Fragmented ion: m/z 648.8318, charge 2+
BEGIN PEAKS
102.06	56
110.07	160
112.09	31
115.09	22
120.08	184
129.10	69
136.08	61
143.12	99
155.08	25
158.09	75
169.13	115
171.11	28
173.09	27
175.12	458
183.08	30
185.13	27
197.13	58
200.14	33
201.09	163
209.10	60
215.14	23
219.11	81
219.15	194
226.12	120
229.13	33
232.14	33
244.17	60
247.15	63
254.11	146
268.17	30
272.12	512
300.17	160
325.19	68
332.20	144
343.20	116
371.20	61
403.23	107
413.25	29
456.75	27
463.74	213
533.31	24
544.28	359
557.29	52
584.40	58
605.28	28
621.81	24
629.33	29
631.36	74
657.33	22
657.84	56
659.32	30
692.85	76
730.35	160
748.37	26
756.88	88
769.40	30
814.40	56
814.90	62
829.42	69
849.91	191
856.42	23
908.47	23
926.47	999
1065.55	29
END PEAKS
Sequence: EAAVPVADGPGSAR
Assignment confidence: 0.99
Backbone bonds with an ion: 8 of 13 | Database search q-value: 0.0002 | From protein: MinD-like ATPase involved in chromosome partitioning or flagellar assembly (FRAAL0040, Q0RUL6) | Taxon: Frankia alni | Observed mass: 1295.649 Da | Residues the ladder does not order: E1-A2, G9-A13
Fragment matches:
a1	102.06
immonium R-NH3	112.09
int. AV-CO	143.12
int. GP	155.08
y1-NH3	158.09
int. VP-CO	169.13
int. AV	171.11
a2	173.09
y1	175.12
b2-H2O	183.08
int. VP	197.13
b2	201.09
y2-NH3	229.13
b3-H2O	254.11
int. AVP	268.17
b3	272.12
a4	343.20
b4	371.20
y10++	463.74
y6	544.28
y7	659.32
y8	730.35
y9	829.42
y10-H2O	908.47
y10	926.47

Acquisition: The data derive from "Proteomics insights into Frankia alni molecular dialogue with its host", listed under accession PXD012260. Source organism: Frankia alni ACN14a. Sample conditions: strain: ACN14a. Digestion of the proteins employed trypsin. The instrument in this experiment was Q Exactive.